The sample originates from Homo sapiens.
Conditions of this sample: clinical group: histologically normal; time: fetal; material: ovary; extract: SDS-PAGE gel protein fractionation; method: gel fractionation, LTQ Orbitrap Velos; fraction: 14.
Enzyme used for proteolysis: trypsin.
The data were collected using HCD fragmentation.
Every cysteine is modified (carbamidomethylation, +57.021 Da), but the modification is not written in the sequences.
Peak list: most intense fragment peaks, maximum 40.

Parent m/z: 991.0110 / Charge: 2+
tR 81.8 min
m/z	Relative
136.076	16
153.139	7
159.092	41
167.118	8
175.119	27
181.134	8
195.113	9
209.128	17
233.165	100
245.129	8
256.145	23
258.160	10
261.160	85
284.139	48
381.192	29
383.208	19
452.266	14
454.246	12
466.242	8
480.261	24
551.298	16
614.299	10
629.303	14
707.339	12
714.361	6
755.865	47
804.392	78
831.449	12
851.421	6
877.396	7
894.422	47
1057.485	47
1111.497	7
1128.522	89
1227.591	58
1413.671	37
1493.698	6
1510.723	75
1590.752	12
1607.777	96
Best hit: FLIPPWVAYHQYYQR
Estimated probability: 0.99
Modified residues: none
Formula: C99H133N23O21
Calculated monoisotopic mass: 1980.0046 Da
Explained intensity: 93%
Bonds covered: 11 of 14
Residues the ladder does not order: F1-L2, H10-Q11, Y13-Q14
Peak assignments:
ion	m/z
y1	175.119
y3	466.242
y4	629.303
y6	894.422
y7	1057.485
y8	1128.522
y9	1227.591
y9(2+)	614.299
y10	1413.671
y10(2+)	707.339
y11	1510.723
y11(2+)	755.865
y12	1607.777
y12(2+)	804.392
b2	261.160
y6-NH3	877.396
y8-NH3	1111.497
y11-NH3	1493.698
y12-NH3	1590.752
a2	233.165
internal PP-CO	167.118
internal PP	195.113
internal PW-CO	256.145
internal PW	284.139
internal PPW	381.192
internal PWV	383.208
internal PWVA	454.246
internal PPWV	480.261
internal PPWVA	551.298
internal PPWVAY	714.361
Y immonium	136.076
W immonium	159.092